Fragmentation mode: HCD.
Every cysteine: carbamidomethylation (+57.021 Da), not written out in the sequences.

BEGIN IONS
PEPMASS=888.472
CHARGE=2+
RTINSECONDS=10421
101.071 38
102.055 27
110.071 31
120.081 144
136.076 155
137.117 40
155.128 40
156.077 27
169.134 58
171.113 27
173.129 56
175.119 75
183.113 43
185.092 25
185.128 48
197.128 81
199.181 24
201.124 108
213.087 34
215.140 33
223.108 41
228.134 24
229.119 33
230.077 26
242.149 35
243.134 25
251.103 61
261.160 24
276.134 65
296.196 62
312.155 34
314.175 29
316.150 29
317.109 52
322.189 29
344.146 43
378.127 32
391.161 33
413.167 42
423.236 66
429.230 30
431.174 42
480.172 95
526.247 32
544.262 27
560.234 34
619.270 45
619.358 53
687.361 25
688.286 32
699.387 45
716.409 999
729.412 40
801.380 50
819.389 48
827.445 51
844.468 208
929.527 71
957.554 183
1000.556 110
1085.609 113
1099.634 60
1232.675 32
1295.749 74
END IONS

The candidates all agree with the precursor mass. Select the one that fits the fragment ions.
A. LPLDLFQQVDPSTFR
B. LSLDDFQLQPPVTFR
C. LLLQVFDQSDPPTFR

Candidate B: LSLDDFQLQPPVTFR. The counts of b and y ions that match are 3 for A, 13 for B and 5 for C.

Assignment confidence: very strong
Peaks accounted for:
mz,ion
175.119,y1
322.189,y2
423.236,y3
619.358,y5
716.409,y6
844.468,y7
957.554,y8
1085.609,y9
1232.675,y10
201.124,b2
429.230,b4
544.262,b5
819.389,b7
699.387,y6-NH3
827.445,y7-NH3
183.113,b2-H2O
296.196,b3-H2O
526.247,b5-H2O
801.380,b7-H2O
173.129,a2
169.134,internal PV-CO
197.128,internal PV
229.119,internal LD
242.149,internal QL
276.134,internal FQ
316.150,internal SLD
344.146,internal LDD
378.127,internal DDF
391.161,internal DFQ
431.174,internal SLDD
101.071,imm(Q)
120.081,imm(F)